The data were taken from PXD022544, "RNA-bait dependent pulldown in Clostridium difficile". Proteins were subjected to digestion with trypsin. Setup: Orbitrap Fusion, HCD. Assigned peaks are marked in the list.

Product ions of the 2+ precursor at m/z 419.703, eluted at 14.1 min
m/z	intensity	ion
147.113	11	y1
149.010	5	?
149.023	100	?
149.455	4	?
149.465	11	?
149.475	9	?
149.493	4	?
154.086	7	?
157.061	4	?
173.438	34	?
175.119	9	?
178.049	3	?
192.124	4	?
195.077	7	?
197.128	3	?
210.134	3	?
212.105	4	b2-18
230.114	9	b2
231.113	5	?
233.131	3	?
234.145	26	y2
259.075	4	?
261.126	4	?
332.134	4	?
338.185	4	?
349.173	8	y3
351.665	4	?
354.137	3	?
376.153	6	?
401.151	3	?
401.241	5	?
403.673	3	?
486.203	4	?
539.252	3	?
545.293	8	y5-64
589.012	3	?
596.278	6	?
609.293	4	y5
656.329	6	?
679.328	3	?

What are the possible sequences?
TQM[Oxidation]IDSK [strong, 95%]

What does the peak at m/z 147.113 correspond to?
m/z 147.113: y1, the last residue (K), charge 1+.